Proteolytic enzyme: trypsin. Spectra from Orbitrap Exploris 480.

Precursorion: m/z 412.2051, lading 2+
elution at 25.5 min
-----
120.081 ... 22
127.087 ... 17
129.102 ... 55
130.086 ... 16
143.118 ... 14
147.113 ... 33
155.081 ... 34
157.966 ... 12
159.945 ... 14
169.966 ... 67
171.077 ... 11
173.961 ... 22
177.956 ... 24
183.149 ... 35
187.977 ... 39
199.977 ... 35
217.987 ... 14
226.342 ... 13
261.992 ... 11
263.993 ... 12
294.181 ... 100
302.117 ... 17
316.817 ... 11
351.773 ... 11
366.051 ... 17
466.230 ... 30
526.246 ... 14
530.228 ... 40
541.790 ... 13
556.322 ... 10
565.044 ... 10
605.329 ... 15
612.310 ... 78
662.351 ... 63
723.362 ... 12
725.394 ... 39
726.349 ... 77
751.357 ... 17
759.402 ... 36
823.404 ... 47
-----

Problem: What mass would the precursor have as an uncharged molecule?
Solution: Applying (m/z − 1.00728) × 2 yields 822.396 Da.

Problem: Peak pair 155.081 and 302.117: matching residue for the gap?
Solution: A difference of 147.036 is observed; it matches methionine (M) with oxidation, residue mass 147.035.

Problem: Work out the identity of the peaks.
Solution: y1 at 147.11, y2 at 294.18, y6 at 726.35, b2 at 155.08, b3 at 302.12, b5 at 530.23, y1-H2O at 129.10, y1-NH3 at 130.09, y5-CH4SO at 605.33, y6-CH4SO at 662.35, b5-CH4SO at 466.23, a2 at 127.09, prec at 823.40, immonium F at 120.08

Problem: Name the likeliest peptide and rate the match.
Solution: PGM[+15.9949]LDFK
Conf.: 98%
Other contenders: nothing close

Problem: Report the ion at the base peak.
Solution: The annotation at m/z 294.181 is y2, which stands for the last 2 residues (FK), charge 1+.

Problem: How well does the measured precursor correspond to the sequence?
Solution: m/z (calc) = 412.2046; error = +1.3 ppm.

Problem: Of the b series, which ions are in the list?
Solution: b2, b3 and b5.

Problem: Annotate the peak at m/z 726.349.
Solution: m/z 726.349 is y6: the last 6 residues (GMLDFK), charge 1+.